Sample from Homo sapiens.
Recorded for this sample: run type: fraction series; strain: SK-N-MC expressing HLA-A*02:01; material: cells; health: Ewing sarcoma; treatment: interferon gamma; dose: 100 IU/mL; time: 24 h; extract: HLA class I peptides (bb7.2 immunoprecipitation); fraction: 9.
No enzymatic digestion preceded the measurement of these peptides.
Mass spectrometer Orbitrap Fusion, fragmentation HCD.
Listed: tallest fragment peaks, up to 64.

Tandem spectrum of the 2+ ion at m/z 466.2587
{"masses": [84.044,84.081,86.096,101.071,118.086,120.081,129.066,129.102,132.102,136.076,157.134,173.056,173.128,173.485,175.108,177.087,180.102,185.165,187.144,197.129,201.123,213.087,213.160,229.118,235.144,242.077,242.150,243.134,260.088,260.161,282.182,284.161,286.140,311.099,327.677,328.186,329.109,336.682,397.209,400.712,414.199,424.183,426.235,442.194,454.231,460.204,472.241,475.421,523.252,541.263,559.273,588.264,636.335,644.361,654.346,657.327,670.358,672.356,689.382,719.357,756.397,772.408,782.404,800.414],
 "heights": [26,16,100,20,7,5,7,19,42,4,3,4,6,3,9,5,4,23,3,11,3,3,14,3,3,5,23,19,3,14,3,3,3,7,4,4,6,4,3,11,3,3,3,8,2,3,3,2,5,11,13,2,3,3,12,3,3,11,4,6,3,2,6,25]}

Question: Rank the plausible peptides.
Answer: VLDGSSIQI
Posterior probability: 98%
Could also be: nothing close

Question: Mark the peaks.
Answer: 84.044 = Imm-Q-NH3 | 86.096 = Imm-L/I | 101.071 = Imm-Q | 132.102 = y1 | 173.056 = internal-DG | 173.128 = internal-SI-CO | 185.165 = a2 | 201.123 = internal-SI | 213.160 = b2 | 229.118 = internal-LD | 242.077 = internal-DGS-H2O | 242.150 = y2-H2O | 243.134 = y2-NH3 | 260.088 = internal-DGS | 260.161 = y2 | 286.140 = internal-LDG | 328.186 = b3 | 454.231 = b5-H2O | 472.241 = b5 | 541.263 = b6-H2O | 559.273 = b6 | 644.361 = a7 | 654.346 = b7-H2O | 672.356 = b7 | 719.357 = y7 | 782.404 = b8-H2O | 800.414 = b8

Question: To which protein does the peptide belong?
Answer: Bone morphogenetic protein receptor type-2 (BMPR2, Q13873), residues 948 to 956.